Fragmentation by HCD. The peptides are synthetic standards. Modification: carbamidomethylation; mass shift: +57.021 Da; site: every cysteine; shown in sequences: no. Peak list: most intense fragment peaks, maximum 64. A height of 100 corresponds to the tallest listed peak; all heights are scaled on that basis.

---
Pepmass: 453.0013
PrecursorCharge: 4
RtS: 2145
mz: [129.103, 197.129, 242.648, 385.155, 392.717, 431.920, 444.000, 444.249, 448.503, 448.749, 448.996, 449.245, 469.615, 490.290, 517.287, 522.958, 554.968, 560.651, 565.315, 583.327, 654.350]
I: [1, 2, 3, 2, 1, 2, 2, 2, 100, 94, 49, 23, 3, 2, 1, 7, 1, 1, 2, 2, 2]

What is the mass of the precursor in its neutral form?
Take the m/z, subtract 1.00728, multiply what remains by 4, and you get 1807.976 Da.

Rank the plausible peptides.
ELCLKWLRPEIHSK (99%)

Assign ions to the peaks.
448.503,parent-H2O 4+
448.749,parent-NH3 4+
448.996,parent-NH3 4+ iso1
449.245,parent-NH3 4+ iso2
522.958,y12 3+
469.615,y11 3+
242.648,y4 2+
431.920,y10 3+
654.350,b10-H2O 2+
583.327,y9 2+
385.155,b3-H2O
490.290,y8 2+
560.651,y13 3+
129.103,y1-H2O
554.968,b13 3+

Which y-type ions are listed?
y4, y8, y9, y10, y11, y12 and y13.

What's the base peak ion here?
m/z 448.503 is assigned as parent-H2O 4+, that is, the whole peptide after loss of water.